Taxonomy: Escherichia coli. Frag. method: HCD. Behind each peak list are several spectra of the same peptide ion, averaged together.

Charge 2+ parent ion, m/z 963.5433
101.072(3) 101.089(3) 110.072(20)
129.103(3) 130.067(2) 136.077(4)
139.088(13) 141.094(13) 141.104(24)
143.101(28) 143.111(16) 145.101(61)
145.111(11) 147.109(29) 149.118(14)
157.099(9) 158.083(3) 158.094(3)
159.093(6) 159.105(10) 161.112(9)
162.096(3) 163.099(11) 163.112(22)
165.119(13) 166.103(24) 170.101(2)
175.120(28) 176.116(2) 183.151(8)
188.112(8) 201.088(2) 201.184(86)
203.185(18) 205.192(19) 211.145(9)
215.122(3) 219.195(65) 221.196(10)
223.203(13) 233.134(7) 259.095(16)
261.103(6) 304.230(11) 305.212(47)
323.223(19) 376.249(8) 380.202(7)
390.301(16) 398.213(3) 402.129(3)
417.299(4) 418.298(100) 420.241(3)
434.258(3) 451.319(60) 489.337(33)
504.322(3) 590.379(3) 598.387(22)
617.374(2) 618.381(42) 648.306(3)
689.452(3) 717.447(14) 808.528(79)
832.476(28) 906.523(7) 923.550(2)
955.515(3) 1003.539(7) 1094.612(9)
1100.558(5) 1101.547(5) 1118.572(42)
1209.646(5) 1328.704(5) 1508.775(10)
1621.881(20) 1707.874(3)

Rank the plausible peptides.
[iTRAQ8plex]-IAEVDGNDPLFK[iTRAQ8plex]
Probability correct: 0.99

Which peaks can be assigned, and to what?
418.30 is b1, 808.53 is y4, 451.32 is y1, 305.21 is whole tag, 1118.57 is b8, 618.38 is b3, 489.34 is b2, 832.48 is b5, 598.39 is y2, 390.30 is a1, 717.45 is b4, 1508.78 is y11, 1094.61 is y7, 906.52 is y5-NH3, 1003.54 is b7, 1101.55 is b8-NH3, 1209.65 is y8, 1100.56 is b8-H2O, 1328.70 is b10, 590.38 is a3, 402.13 is int(DGND), 689.45 is a4, 923.55 is y5

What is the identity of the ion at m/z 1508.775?
At m/z 1508.775 the ion is y11, which denotes the last 11 residues (AEVDGNDPLFK), charge 1+.

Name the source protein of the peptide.
Bifunctional aspartokinase/homoserine dehydrogenase 1 (thrA, P00561), residues 759 to 770.